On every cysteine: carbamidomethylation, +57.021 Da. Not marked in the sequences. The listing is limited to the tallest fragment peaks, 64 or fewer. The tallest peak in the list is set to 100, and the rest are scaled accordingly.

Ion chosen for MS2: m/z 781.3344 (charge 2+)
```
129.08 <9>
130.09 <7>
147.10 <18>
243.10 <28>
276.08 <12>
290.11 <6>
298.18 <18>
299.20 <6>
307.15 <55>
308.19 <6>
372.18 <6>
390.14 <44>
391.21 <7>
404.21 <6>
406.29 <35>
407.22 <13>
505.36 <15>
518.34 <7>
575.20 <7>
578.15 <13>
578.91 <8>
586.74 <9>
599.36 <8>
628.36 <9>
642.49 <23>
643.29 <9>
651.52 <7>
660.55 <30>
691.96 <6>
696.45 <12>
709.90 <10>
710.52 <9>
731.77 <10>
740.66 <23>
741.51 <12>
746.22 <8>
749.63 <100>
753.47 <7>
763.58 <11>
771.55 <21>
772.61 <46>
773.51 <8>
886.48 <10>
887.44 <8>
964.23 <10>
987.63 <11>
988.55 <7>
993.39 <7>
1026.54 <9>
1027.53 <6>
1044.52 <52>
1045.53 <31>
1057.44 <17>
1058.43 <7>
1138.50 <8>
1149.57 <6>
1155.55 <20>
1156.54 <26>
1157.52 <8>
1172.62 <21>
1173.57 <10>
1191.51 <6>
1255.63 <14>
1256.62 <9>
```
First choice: [+27.9949]-DVM[+15.9949]QGTDEHVVCK
ID confidence: 0.90
Formula: C62H100N18O25S2
Explained intensity: 67%
Cleavages seen: 12 of 12
Protein match: Immunoglobulin heavy constant mu (IGHM, P01871)
Position in protein: 77-89
Neutral mass: 1560.654 Da
Peak assignments:
* 129.08 = y_1-H2O
* 147.10 = y_1
* 243.10 = b_2
* 290.11 = y_2-NH3
* 307.15 = y_2
* 372.18 = b_3-H2O
* 390.14 = b_3
* 391.21 = b_3+i
* 406.29 = y_3
* 407.22 = y_3+i
* 505.36 = y_4
* 518.34 = b_4
* 575.20 = b_5
* 628.36 = b_11(2+)
* 642.49 = y_5
* 643.29 = y_5+i
* 651.52 = y_11-H2O(2+)
* 660.55 = y_11(2+)
* 709.90 = y_12(2+)
* 753.47 = y_6-H2O
* 771.55 = y_6
* 772.61 = p-H2O(2+)
* 886.48 = y_7
* 987.63 = y_8
* 988.55 = y_8+i
* 1026.54 = y_9-H2O
* 1044.52 = y_9
* 1045.53 = y_9+i
* 1057.44 = b_9
* 1058.43 = b_9+i
* 1138.50 = b_10-H2O
* 1155.55 = y_10-NH3
* 1156.54 = b_10
* 1157.52 = b_10+i
* 1172.62 = y_10
* 1173.57 = y_10+i
* 1255.63 = b_11
* 1256.62 = b_11+i

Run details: Source organism: Homo sapiens. Conditions of this sample: material: neuron-derived exosomes from blood plasma; clinical group: Parkinson disease; extract: L1CAM immunocapture, S-trap tryptic digest. The digestion used trypsin. Acquisition details: instrument Orbitrap Fusion, fragmentation HCD. MS2 resolution: low (0.5 m/z tolerance).